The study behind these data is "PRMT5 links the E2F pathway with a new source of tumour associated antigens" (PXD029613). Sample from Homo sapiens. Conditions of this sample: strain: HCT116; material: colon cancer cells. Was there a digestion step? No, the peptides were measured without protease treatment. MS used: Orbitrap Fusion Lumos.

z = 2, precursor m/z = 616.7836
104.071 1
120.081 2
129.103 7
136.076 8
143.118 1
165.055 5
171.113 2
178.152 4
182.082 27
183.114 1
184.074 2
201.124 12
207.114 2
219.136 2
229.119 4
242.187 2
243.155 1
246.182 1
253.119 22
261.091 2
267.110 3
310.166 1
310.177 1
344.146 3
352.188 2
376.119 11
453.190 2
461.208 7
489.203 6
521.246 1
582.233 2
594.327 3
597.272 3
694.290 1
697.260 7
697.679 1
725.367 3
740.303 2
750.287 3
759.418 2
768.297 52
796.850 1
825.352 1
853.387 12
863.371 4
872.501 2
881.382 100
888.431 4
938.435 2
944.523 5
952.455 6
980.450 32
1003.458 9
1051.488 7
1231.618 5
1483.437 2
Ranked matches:
#1 HEWEDALVAY, probability 0.99
Modified residues: none; Formula: C57H77N13O18; Explained intensity: 71%; Bonds covered: 8 of 9; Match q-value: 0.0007; Protein: Serine/threonine-protein kinase mTOR (MTOR, P42345); Protein positions: 1454-1463; Precursor neutral mass: 1231.553 Da; Stretches of unproven order: H1-E2
Fragment matches: 136.076 [imm. Y]; 143.118 [int(VA-CO)]; 171.113 [int(VA)]; 182.082 [y1]; 253.119 [y2]; 267.110 [b2]; 352.188 [y3]; 453.190 [b3]; 582.233 [b4]; 697.260 [b5]; 740.303 [a6]; 750.287 [b6-H2O]; 768.297 [b6]; 853.387 [a7]; 863.371 [b7-H2O]; 881.382 [b7]; 952.455 [a8]; 980.450 [b8]; 1051.488 [b9]